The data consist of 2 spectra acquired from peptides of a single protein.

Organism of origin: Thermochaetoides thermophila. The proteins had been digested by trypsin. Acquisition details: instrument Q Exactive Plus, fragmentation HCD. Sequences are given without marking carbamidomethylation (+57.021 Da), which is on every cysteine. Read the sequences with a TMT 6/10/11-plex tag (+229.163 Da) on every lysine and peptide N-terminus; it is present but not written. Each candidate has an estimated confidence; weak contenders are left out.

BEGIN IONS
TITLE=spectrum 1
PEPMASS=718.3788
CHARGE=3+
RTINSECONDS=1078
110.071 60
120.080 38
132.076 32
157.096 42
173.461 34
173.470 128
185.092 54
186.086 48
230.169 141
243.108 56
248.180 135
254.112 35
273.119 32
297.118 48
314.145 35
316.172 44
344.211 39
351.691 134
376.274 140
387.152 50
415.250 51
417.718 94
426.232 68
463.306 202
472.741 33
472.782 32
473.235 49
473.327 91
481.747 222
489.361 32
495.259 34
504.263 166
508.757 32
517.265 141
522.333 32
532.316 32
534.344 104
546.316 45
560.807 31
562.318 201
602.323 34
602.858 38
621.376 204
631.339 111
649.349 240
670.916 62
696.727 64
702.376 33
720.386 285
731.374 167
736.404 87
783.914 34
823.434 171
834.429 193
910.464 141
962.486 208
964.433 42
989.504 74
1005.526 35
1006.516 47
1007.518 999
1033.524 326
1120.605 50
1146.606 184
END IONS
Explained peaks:
mz,ion
1007.518,y8
1033.524,b8
720.386,b5
649.349,b4
962.486,b7
621.376,y4
463.306,y2
562.318,b3
834.429,b6
1146.606,b9
823.434,y6
504.263,y8²⁺
230.169,intact tag
910.464,y7
376.274,y1
631.339,b4-H2O
534.344,y3
736.404,y5
989.504,y8-H2O
243.108,NQ internal
185.092,PS internal
415.250,b2
387.152,PSSD internal
1120.605,y9
186.086,AN internal
157.096,PS-CO internal
344.211,b1
120.080,imm. F
314.145,ANQ internal
1005.526,a8
495.259,y8-H2O²⁺
702.376,b5-H2O
273.119,SAN internal
560.807,y9²⁺
First choice: NAFSANQALPSSDSASK (prob. 99%)

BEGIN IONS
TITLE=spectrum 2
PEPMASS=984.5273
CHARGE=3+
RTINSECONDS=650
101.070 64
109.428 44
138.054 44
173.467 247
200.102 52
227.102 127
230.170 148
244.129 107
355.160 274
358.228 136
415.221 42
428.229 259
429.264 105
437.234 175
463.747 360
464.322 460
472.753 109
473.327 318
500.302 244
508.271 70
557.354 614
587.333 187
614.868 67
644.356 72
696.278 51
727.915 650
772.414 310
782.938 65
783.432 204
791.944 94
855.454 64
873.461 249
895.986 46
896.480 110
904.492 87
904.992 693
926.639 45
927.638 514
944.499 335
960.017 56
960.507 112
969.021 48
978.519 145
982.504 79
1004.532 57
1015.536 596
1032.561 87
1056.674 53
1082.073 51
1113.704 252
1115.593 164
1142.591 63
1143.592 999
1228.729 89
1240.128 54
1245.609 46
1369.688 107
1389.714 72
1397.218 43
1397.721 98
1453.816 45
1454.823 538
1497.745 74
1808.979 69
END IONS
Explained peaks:
mz,ion
1143.592,b10
904.992,y12²⁺
727.915,y9²⁺
557.354,y6²⁺
1015.536,b9
1454.823,y9
927.638,y4
464.322,y4²⁺
944.499,b8
473.327,y2
772.414,b6
355.160,QPE internal
1113.704,y6
873.461,b7
500.302,b3
783.432,y10-NH3²⁺
587.333,b4
1115.593,a10
230.170,intact tag
978.519,precursor-H2O³⁺
358.228,b1
227.102,PE internal
960.507,y13-NH3²⁺
896.480,y12-NH3²⁺
244.129,TAA internal
1369.688,b12
429.264,b2
791.944,y10²⁺
1228.729,y7
1497.745,b13
644.356,b5
1808.979,y12
614.868,y7²⁺
782.938,y10-H2O²⁺
101.070,imm. Q
855.454,b7-H2O
1004.532,y14²⁺
960.017,y13-H2O²⁺
1240.128,b20²⁺
1056.674,y5
200.102,AQ internal
696.278,PEQPED internal
1082.073,y16-NH3²⁺
969.021,y13²⁺
895.986,y12-H2O²⁺
First choice: QAASGQTAAQPEQPEDGEPKPK (prob. 99%)

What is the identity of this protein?
Uncharacterized protein (CTHT_0000880, G0RYX1, Chaetomium thermophilum).

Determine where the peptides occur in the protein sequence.
NAFSANQALPSSDSASK (68-84), QAASGQTAAQPEQPEDGEPKPK (245-266).

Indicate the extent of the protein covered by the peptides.
Covered residues: 39/887 (4%).